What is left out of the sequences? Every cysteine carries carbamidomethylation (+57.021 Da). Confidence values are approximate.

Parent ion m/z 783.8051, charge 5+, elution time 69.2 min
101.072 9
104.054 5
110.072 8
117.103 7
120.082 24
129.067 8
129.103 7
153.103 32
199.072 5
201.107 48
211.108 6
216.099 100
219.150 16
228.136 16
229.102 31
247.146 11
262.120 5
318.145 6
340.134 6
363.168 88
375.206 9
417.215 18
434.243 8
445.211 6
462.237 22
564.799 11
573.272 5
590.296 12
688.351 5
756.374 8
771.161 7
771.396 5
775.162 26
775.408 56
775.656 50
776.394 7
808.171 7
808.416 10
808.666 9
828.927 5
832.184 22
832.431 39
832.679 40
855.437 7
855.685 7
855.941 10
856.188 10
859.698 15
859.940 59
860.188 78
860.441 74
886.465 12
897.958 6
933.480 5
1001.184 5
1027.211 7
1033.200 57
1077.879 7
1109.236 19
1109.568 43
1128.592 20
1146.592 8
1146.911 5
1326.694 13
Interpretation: TNFVQPMPGEGLRPSLPTQAHTTQPTPFKFNSNFK
Certainty: 0.90
PTMs: none
Calculated monoisotopic mass: 3913.9574 Da
Error: +8.1 ppm
Share of listed intensity explained: 37%
Bonds covered: 9 of 34
Protein: E3 SUMO-protein ligase RanBP2 (RANBP2, P49792)
Protein positions: 1004-1038
Marked peaks: 756.374 is y6+, 1128.592 is y9+, 564.799 is y9++, 1326.694 is y11+, 828.927 is y14++, 1033.200 is y28+++, 1109.236 is y30+++, 216.099 is b2+, 363.168 is b3+, 462.237 is b4+, 590.296 is b5+, 129.103 is y1-H2O+, 199.072 is b2-NH3+, 445.211 is b4-NH3+, 573.272 is b5-NH3+, 434.243 is a4+, 375.206 is int(FVQ), 101.072 is Imm-Q, 104.054 is Imm-M, 110.072 is Imm-H, 120.082 is Imm-F, 1109.568 is y30+++ iso1

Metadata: Taxonomy: Homo sapiens. Sample details: extract: whole proteome; method: triplex SILAC (light/medium/heavy), basic reversed-phase fractionation, Q Exactive; silac mix: light DMSO, medium lenalidomide 1 uM, heavy lenalidomide 10 uM; fraction: 23. Digestion protease: trypsin. Fragmentation technique: HCD.